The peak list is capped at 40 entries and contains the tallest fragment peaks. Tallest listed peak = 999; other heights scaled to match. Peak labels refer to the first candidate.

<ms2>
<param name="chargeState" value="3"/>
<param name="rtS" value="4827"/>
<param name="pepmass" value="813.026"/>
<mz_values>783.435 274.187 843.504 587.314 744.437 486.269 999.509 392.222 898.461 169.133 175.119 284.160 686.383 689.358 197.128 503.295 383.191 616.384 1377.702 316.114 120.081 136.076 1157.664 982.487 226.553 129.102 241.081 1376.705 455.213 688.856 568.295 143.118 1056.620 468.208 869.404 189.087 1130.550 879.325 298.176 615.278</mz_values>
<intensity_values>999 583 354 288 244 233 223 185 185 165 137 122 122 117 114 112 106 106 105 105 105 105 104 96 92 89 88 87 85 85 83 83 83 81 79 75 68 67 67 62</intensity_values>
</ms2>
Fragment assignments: 175.119: y1 +R, 274.187: y2 +V, 486.269: y4 +PD, 587.314: y5 +T, 686.383: y6 +V, 783.435: y7 +P, 392.222: y7^2, 898.461: y8 +D, 999.509: y9 +T, 1130.550: y10 +M, 316.114: b3 +EEG, 982.487: y9-NH3, 241.081: b2-H2O, 468.208: b5-H2O, 615.278: b6-H2O, 169.133: int. PV-CO, 197.128: int. PV, 298.176: int. PVT, 120.081: immonium F
Peptide call: EEGIGFMQDGNEMTDPVTPDVR, 90%
Monoisotopic mass: 2436.0573 Da; Cleavages seen: 10 of 21; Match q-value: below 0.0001; Species: Fervidobacterium pennivorans; Precursor neutral mass: 2436.056 Da; Peptide ends: one end was not made by the enzyme; Residues whose order the peaks leave open: E1-G3, I4-E12, P19-D20

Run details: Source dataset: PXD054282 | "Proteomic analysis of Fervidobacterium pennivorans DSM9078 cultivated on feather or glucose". Sample: Fervidobacterium pennivorans DSM 9078. Sample conditions: strain: DSM 9078; genome: CP003260. For digestion, trypsin was used. Data acquired on Orbitrap Exploris 480.